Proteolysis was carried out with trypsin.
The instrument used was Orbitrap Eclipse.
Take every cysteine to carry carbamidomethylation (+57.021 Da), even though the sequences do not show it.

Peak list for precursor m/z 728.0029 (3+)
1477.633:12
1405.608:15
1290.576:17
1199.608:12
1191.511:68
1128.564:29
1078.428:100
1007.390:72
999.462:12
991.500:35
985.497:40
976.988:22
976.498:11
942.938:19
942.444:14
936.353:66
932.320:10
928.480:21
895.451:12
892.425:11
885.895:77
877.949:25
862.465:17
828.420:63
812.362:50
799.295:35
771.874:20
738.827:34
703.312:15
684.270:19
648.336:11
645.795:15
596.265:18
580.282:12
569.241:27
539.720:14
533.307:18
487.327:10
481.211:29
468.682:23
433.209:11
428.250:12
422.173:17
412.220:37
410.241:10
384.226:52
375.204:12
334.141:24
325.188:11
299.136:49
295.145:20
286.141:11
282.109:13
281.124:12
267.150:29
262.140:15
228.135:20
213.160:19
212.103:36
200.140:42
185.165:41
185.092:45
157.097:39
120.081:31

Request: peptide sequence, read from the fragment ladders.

For precursor m/z 728.0029 and charge 3+: neutral mass 2180.987 Da.

From the C-terminus, the y series, with water plus one proton (19.018) as its origin:
y2 262.140: +243.122 = tentatively D + K, or R + S, order unknown
y3 422.173: +160.033 = C(+57.02)
y4 569.241: +147.068 = F
y5 684.270: +115.029 = D
y6 799.295: +115.025 = D
y7 936.353: +137.058 = H
y8 1007.390: +71.037 = A
y9 1078.428: +71.038 = A
y10 1191.511: +113.083 = L/I
y11 1290.576: +99.065 = V
y12 1405.608: +115.032 = D
The gap from the last y ion to the whole peptide (MH+) is 776.39, which corresponds to unidentified residues

The b series is read from the N-terminus and starts from a proton (1.007):
b2 185.092: +184.085 = tentatively P + S, order unknown
b3 299.136: +114.044 = N
b4 412.220: +113.084 = L/I
b? 892.425: +480.205 = unidentified residues
b? 991.500: +99.075 = V

b 412.220 plus y 1405.608 differs from the neutral mass plus two protons by 365.17 = unidentified residues

From these steps alone: [184.085]NL[365.17]DVLAAHDDFC[243.122]. L = Leu or Ile.

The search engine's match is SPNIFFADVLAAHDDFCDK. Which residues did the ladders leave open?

The gap of 184.085 is SP, calculated 184.085.
The gap of 365.17 is FFA, calculated 365.174.
The gap of 243.122 is DK, calculated 243.122.
Total: 2180.984 Da calculated, 2180.987 Da from the precursor.

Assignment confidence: firm
Assigned peaks: 262.140 -> y2, 422.173 -> y3, 569.241 -> y4, 684.270 -> y5, 799.295 -> y6, 936.353 -> y7, 468.682 -> y7++, 1007.390 -> y8, 1078.428 -> y9, 539.720 -> y9++, 1191.511 -> y10, 596.265 -> y10++, 1290.576 -> y11, 645.795 -> y11++, 1405.608 -> y12, 703.312 -> y12++, 738.827 -> y13++, 812.362 -> y14++, 885.895 -> y15++, 942.444 -> y16++, 999.462 -> y17++, 185.092 -> b2, 299.136 -> b3, 412.220 -> b4, 892.425 -> b8, 991.500 -> b9, 281.124 -> b3-H2O, 282.109 -> b3-NH3, 157.097 -> a2, 384.226 -> a4, 200.140 -> internal NI-CO, 212.103 -> internal PN, 228.135 -> internal NI, 267.150 -> internal FF-CO, 286.141 -> internal ADV, 295.145 -> internal FF, 325.188 -> internal PNI, 334.141 -> internal FAD, 375.204 -> internal NIF, 433.209 -> internal FADV, 481.211 -> internal FFAD, 120.081 -> imm. F, 942.938 -> y16++ 13C
Probable co-eluting peptide: VLNTVLDDLAHETLDASTVR (3+, m/z 728.05): 213.160 -> b2, 428.250 -> b4, 533.307 -> y5, 648.336 -> y6, 862.465 -> y8, 1128.564 -> y10, 1199.608 -> y11